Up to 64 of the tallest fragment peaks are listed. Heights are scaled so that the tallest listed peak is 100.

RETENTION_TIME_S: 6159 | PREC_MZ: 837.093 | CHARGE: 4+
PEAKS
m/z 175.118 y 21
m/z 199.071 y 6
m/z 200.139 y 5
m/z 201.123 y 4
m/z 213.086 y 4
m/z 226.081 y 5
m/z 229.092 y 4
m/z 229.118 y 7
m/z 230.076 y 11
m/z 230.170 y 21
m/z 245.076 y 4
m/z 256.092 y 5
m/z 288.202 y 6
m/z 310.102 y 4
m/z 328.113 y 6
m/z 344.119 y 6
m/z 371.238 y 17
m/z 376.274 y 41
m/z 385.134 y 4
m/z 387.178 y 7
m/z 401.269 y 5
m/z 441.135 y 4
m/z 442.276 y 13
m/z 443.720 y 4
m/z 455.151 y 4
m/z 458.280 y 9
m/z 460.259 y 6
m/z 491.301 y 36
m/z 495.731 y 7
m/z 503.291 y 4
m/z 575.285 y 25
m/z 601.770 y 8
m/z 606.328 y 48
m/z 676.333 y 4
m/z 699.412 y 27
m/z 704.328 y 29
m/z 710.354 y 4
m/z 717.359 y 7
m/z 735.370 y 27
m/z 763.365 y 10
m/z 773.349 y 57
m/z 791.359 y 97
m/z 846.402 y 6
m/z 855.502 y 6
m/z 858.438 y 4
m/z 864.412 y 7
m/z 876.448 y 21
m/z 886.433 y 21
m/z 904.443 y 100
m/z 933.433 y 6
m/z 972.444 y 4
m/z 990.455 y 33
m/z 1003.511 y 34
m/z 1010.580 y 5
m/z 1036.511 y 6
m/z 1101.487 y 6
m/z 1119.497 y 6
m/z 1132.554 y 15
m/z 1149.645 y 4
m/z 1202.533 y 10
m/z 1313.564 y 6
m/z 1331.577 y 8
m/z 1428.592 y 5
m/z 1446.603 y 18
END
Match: (+229.16)-TEDESLVENNDNIDET(+79.97)EGS(+79.97)EEDDK(+229.16) at M+1 (likely, 80%) or (+229.16)-TEDESLVENNDN(+0.98)IDET(+79.97)EGS(+79.97)EEDDK(+229.16) (long shot, 5%) or (+229.16)-TEDESLVENN(+0.98)DNIDET(+79.97)EGS(+79.97)EEDDK(+229.16) (long shot, 5%)
Protein match: Isoform 2 of Nuclear autoantigenic sperm protein (NASP, P49321-2); Position in protein: 123-146; Protein's organism: Homo sapiens
Fragment annotation (first sequence): {"376.27": "y1", "491.30": "y2", "606.33": "y3", "735.37": "y4", "864.41": "y5", "460.26": "b2", "575.29": "b3", "704.33": "b4", "791.36": "b5", "904.44": "b6", "1003.51": "b7", "1132.55": "b8", "717.36": "y4-H2O", "846.40": "y5-H2O", "933.43": "y6-H3PO4", "990.46": "y7-H3PO4", "495.73": "y7-H3PO4++", "1119.50": "y8-H3PO4", "773.35": "b5-H2O", "886.43": "b6-H2O", "676.33": "a4", "763.37": "a5", "876.45": "a6", "201.12": "int(SL)", "229.09": "int(NN)", "229.12": "int(VE)", "230.08": "int(ND)", "245.08": "int(ED)", "344.12": "int(NND)", "230.17": "tag ion"}

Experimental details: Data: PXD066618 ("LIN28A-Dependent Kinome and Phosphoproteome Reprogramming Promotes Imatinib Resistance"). Taxon: Homo sapiens. Sample conditions: material: cells; medium: IMDM with GlutaMAX and 10% fetal bovine serum; extract: pSer/pThr phosphopeptides (Ti4+-IMAC). Proteolysis: trypsin. Spectra from Q Exactive Plus, fragmentation method HCD.